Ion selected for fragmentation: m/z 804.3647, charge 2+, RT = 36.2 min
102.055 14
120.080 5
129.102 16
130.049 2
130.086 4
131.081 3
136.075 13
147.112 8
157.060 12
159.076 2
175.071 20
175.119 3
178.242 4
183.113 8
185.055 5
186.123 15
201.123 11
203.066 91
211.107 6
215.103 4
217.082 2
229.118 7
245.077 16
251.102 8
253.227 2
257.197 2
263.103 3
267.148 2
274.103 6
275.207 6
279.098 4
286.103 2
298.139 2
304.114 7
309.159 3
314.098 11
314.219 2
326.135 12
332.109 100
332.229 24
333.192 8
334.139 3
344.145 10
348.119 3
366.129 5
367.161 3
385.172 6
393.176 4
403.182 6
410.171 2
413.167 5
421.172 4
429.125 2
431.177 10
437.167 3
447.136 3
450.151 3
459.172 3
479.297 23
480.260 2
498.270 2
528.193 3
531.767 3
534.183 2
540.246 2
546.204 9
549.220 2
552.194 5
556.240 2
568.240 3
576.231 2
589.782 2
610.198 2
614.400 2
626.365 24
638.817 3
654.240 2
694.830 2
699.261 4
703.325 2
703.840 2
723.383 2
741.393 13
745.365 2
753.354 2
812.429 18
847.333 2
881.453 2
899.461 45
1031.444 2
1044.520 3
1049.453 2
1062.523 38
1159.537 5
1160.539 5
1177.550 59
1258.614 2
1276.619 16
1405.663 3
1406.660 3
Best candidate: SDEVDYSADFFGKK
Reliability: 99%
Modified residues: none | Molecular formula: C72H102N16O26 | Theoretical neutral mass: 1606.7151 Da | Matched intensity: 88% | Bonds covered: 12 of 13 | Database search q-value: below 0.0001 | Observed mass: 1606.715 Da
Fragment ions:
* 147.112 = y1+
* 275.207 = y2+
* 332.229 = y3+
* 479.297 = y4+
* 626.365 = y5+
* 741.393 = y6+
* 812.429 = y7+
* 899.461 = y8+
* 1062.523 = y9+
* 531.767 = y9++
* 1177.550 = y10+
* 1276.619 = y11+
* 638.817 = y11++
* 1405.663 = y12+
* 203.066 = b2+
* 332.109 = b3+
* 431.177 = b4+
* 546.204 = b5+
* 129.102 = y1-H2O+
* 130.086 = y1-NH3+
* 257.197 = y2-H2O+
* 314.219 = y3-H2O+
* 723.383 = y6-H2O+
* 881.453 = y8-H2O+
* 1044.520 = y9-H2O+
* 1159.537 = y10-H2O+
* 1258.614 = y11-H2O+
* 185.055 = b2-H2O+
* 314.098 = b3-H2O+
* 413.167 = b4-H2O+
* 528.193 = b5-H2O+
* 175.071 = a2+
* 304.114 = a3+
* 403.182 = a4+
* 131.081 = int SA-CO
* 159.076 = int SA
* 186.123 = int GK
* 201.123 = int EV-CO
* 211.107 = int EV-H2O
* 215.103 = int VD
* 217.082 = int DE-CO
* 229.118 = int EV
* 245.077 = int DE
* 251.102 = int YS
* 263.103 = int DF
* 274.103 = int SAD
* 279.098 = int DY
* 326.135 = int DEV-H2O
* 333.192 = int FGK
* 334.139 = int ADF
* 344.145 = int DEV
* 348.119 = int DYS-H2O
* 366.129 = int DYS
* 410.171 = int DFF
* 421.172 = int SADF
* 437.167 = int DYSA
* 459.172 = int DEVD
* 480.260 = int FFGK
* 102.055 = imm. E
* 120.080 = imm. F
* 136.075 = imm. Y
* 1160.539 = y10-H2O+ isotope
* 1406.660 = y12+ isotope

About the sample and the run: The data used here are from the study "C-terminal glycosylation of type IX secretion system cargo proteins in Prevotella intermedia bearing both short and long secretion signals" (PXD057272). Biological source: Prevotella intermedia ATCC 25611 = DSM 20706. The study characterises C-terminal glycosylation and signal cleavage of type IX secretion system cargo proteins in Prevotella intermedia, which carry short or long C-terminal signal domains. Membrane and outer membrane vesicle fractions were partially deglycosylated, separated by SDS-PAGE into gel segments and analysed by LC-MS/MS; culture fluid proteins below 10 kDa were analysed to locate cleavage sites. Sample details: strain: ATCC 25611; medium: brain-heart infusion and tryptic soy broth with hemin, vitamin K and cysteine; time: 24 h growth. The protease used was trypsin. Mass spectrometer used: Orbitrap Fusion Lumos.